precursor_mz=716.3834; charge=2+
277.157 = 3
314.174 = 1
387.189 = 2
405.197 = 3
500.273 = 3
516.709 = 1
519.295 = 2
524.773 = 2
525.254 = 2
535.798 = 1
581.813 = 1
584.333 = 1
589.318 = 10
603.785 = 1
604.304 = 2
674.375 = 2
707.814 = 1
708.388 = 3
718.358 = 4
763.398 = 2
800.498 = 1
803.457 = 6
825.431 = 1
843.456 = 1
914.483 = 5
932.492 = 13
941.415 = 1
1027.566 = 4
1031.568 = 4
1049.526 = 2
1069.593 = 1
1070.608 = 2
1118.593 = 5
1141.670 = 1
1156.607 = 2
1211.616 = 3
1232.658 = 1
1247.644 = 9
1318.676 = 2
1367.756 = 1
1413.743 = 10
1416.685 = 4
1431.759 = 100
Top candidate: LAESVEK[hydroxyisobutyryl]AIEEK
Probability correct: 90%
Chemical formula: C62H106N14O24 | Monoisotopic mass: 1430.7504 Da | Matched intensity: 76% | Backbone bonds with an ion: 10 of 11 | Order taken from the database: E11-K12
Assigned peaks: 405.197 [y3] | 589.318 [y5] | 803.457 [y6] | 932.492 [y7] | 1031.568 [y8] | 1118.593 [y9] | 1247.644 [y10] | 1318.676 [y11] | 314.174 [b3] | 500.273 [b5] | 843.456 [b7] | 914.483 [b8] | 1027.566 [b9] | 1156.607 [b10] | 387.189 [y3-H2O] | 825.431 [b7-H2O] | 1431.759 [p]

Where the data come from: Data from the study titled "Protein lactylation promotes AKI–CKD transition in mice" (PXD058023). Material from Mus musculus was analysed. Conditions of this sample: material: kidney. The enzyme used for digestion was trypsin. Acquisition instrument: timsTOF Pro. Fragment peaks have been charge-reduced to 1+ wherever their charge could be determined.